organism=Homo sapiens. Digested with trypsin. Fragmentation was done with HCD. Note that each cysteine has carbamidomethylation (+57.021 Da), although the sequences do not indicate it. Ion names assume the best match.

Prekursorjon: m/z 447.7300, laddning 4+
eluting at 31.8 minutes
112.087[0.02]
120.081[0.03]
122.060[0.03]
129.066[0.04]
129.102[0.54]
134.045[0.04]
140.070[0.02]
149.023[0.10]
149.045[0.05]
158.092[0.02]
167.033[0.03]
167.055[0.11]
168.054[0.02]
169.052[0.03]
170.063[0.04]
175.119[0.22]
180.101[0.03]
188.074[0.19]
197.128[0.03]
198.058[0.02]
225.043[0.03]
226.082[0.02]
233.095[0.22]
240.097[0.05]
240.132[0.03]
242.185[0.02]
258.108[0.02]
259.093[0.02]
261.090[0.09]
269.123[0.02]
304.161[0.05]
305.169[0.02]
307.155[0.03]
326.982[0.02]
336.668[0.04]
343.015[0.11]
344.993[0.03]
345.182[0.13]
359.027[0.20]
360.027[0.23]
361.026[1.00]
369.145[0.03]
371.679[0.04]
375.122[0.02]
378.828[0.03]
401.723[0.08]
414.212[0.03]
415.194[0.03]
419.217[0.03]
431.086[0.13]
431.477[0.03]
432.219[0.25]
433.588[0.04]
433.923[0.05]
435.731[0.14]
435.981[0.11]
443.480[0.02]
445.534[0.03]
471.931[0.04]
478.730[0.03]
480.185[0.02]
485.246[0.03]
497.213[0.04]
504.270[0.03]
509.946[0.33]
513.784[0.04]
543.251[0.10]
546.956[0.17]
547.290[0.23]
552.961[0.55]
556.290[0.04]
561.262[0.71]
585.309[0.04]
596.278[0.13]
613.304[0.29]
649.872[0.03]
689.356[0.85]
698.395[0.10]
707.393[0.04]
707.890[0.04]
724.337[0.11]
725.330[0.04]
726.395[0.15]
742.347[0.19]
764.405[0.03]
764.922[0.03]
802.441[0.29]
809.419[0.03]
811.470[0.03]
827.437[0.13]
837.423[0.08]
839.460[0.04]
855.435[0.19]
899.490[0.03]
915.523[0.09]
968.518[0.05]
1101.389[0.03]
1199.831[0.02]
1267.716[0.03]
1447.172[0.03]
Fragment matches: 175.119 [y1 +R]; 304.161 [y2 +E]; 432.219 [y3 +Q]; 561.262 [y4 +E]; 689.356 [y5 +K]; 345.182 [y5 2+]; 802.441 [y6 +L]; 401.723 [y6 2+]; 915.523 [y7 +L]; 433.588 [y10 3+ +RVQ]; 707.393 [y11 2+ +D]; 471.931 [y11 3+]; 509.946 [y12 3+ +N]; 552.961 [y13 3+ +E]; 261.090 [b2 +ME]; 158.092 [y1-NH3]; 414.212 [y3-H2O]; 415.194 [y3-NH3]; 543.251 [y4-H2O]; 336.668 [y5-NH3 2+]; 513.784 [y8-NH3 2+]; 698.395 [y11-H2O 2+]; 233.095 [a2]; 443.480 [parent-NH3 4+]; 240.097 [internal EQ-H2O]; 242.185 [internal LK]; 258.108 [internal EQ]; 485.246 [internal NDRV]; 112.087 [immonium R-NH3]; 433.923 [y10 3+ 13C]; 707.890 [y11 2+ 13C]
Plausible peptides:
1) MENDRVQLLKEQER (99%)
Mods: none | Elemental formula: C73H126N24O26S | Precursor error: -4.9 ppm | Explained intensity: 44% | Protein match: Guanylate-binding protein 1 (GBP1, P32455) | Protein positions: 535-548 | Precursor neutral mass: 1786.891 Da | Order not shown by the fragments: R5-Q7